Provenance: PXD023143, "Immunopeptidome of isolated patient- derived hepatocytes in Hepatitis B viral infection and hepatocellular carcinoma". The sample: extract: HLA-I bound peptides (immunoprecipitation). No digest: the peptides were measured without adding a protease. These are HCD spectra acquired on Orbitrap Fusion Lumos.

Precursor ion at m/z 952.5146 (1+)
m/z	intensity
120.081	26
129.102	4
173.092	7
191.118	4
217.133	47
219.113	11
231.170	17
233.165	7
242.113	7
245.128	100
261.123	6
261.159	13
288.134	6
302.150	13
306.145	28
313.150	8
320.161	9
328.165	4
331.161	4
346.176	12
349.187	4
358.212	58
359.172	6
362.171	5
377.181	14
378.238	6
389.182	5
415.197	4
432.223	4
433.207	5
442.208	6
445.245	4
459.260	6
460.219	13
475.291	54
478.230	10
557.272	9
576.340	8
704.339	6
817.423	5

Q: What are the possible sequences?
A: SAFATPFLV 99%

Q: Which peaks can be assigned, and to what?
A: F immonium (120.08) | y2 (231.17) | internal-FAT-18 (302.15) | b3 (306.15) | internal-FAT (320.16) | internal-TPF-18 (328.17) | internal-TPF (346.18) | a4 (349.19) | internal-PFL (358.21) | b4-18 (359.17) | b4 (377.18) | y3 (378.24) | internal-TPFL (459.26) | b5-18 (460.22) | y4 (475.29) | b5 (478.23) | b6-18 (557.27) | y5 (576.34) | b7-18 (704.34) | b8-18 (817.42)

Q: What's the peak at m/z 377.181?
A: The ion observed at m/z 377.181 is b4. It represents the first 4 residues (SAFA), charge 1+.